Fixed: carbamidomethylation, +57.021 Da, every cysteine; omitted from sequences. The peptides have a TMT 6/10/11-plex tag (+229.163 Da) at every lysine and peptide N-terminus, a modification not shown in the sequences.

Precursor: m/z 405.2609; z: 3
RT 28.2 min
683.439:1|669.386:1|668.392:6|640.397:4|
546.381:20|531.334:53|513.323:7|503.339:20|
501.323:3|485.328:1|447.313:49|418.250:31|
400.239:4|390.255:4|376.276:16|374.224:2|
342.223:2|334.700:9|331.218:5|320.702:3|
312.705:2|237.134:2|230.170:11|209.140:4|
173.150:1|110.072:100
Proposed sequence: TSLHVAK (prob. 0.99)
Share of listed intensity explained: 96%
Cleavages seen: 6 of 6
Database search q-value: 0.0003
Protein: A-kinase anchor protein 8 (Akap8, Q63014)
Location: 516-522
Measured neutral mass: 1212.761 Da
Residues whose order the peaks leave open: none
Assigned peaks: 110.072 (imm. H), 209.140 (int(HV-CO)), 230.170 (whole tag), 237.134 (int(HV)), 331.218 (b1+), 334.700 (b4++), 342.223 (y4++), 376.276 (y1+), 390.255 (a2+), 400.239 (b2-H2O+), 418.250 (b2+), 447.313 (y2+), 503.339 (a3+), 513.323 (b3-H2O+), 531.334 (b3+), 546.381 (y3+), 640.397 (a4+), 668.392 (b4+), 683.439 (y4+)

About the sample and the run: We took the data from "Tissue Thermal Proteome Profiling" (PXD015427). Source species: Rattus norvegicus. Proteins were subjected to digestion with trypsin. Instrument used: Q Exactive. Fragmentation used: HCD.